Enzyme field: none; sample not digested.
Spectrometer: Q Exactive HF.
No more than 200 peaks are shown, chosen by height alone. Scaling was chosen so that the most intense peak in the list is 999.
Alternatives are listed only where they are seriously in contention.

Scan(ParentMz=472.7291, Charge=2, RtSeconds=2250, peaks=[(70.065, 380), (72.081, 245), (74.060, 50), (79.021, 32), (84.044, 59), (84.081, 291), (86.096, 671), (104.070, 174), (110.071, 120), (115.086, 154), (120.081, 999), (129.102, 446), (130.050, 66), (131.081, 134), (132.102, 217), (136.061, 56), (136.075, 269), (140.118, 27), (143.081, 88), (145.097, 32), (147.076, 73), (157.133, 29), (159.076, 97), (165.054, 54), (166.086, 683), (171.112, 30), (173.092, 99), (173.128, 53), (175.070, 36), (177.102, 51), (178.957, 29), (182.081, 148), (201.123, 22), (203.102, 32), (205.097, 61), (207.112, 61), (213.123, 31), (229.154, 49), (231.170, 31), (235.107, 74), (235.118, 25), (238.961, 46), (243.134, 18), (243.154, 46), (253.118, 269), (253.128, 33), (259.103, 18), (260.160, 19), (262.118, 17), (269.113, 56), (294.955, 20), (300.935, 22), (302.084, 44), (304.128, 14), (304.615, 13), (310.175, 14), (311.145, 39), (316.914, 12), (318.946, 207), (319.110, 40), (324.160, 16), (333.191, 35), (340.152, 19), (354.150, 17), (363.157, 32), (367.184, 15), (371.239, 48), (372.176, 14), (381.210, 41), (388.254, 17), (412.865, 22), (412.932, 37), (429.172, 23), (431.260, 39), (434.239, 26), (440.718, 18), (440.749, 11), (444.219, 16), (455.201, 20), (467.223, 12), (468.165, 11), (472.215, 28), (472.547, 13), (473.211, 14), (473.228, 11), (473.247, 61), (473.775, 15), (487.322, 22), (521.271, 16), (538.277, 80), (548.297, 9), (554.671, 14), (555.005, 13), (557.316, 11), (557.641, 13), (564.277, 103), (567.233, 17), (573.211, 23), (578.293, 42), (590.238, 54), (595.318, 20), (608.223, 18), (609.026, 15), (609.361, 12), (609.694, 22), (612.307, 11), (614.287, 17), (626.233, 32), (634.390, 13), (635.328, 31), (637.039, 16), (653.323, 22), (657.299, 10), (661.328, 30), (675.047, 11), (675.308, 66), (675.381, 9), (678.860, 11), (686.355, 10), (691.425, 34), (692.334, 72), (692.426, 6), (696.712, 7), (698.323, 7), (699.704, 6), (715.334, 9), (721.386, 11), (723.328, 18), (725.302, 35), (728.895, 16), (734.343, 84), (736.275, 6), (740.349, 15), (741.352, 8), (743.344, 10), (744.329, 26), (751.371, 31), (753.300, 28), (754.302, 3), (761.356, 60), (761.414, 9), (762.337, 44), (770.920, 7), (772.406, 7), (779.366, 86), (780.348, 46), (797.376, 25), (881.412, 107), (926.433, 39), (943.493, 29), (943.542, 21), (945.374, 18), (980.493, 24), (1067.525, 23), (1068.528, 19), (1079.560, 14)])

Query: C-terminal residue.
That is phenylalanine (F).

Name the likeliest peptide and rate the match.
* FGKTSGNSF 99%

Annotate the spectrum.
Imm-T (74.060) | Imm-K-NH3 (84.081) | Imm-F (120.081) | y1 (166.086) | a2 (177.102) | b2 (205.097) | y2-H2O (235.107) | y2 (253.118) | int(SGN) (259.103) | b3 (333.191) | b4 (434.239) | b5 (521.271) | b6 (578.293) | b7-NH3 (675.308) | b7 (692.334) | y7-NH3 (723.328) | y7 (740.349) | y7 iso1 (741.352) | a8 (751.371) | b8-H2O (761.356) | b8-NH3 (762.337) | b8 (779.366) | y8-NH3 (780.348) | y8 (797.376)

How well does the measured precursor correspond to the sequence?
The deviation from the calculated m/z of 472.7272 is +3.9 ppm.

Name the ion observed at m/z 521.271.
The ion b5 accounts for m/z 521.271: the first 5 residues (FGKTS), charge 1+.

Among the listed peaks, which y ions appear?
y1, y2, y7 and y8.

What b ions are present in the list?
b2, b3, b4, b5, b6, b7 and b8.